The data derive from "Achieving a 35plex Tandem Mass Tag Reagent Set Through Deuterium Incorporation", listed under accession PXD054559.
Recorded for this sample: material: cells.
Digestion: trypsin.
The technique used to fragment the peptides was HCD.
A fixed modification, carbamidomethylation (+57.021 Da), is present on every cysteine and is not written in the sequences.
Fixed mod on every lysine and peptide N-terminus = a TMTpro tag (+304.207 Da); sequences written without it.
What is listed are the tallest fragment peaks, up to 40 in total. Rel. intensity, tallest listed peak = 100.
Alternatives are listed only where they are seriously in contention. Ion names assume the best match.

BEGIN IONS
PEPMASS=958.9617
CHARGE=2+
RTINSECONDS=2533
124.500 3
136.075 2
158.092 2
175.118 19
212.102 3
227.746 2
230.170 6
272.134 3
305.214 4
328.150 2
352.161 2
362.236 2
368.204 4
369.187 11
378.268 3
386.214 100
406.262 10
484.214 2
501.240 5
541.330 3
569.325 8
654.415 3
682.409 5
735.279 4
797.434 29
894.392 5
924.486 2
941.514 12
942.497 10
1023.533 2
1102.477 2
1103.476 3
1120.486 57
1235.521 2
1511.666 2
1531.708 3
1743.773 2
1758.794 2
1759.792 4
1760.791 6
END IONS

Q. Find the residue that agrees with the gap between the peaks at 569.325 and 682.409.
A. The observed gap, 113.084, agrees with the residue mass of leucine or isoleucine (L/I), 113.084.

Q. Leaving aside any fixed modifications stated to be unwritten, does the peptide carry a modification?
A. No reportable modification.

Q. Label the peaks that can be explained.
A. 175.118 -> y(1) +R; 386.214 -> y(3) +PN; 501.240 -> y(4) +D; 894.392 -> y(7) +TYE; 1120.486 -> y(9) +PE; 1235.521 -> y(10) +D; 1511.666 -> y(12) +YI; 406.262 -> b(1) +T; 569.325 -> b(2) +Y; 682.409 -> b(3) +I; 797.434 -> b(4) +D; 1023.533 -> b(6) +PE; 1531.708 -> b(10); 158.092 -> y(1)-17; 272.134 -> y(2)-17; 368.204 -> y(3)-18; 369.187 -> y(3)-17; 484.214 -> y(4)-17; 1102.477 -> y(9)-18; 378.268 -> a(1); 541.330 -> a(2); 654.415 -> a(3); 212.102 -> internal-PN; 328.150 -> internal-PET; 735.279 -> internal-PETYED; 136.075 -> Y immonium; 305.214 -> cleaved tag

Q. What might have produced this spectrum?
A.
- TYIDPETYEDPNR, firm, 99%

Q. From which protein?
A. Ephrin type-A receptor 7 (EPHA7, Q15375), residues 607 to 619.

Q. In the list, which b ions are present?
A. b1, b2, b3, b4, b6 and b10.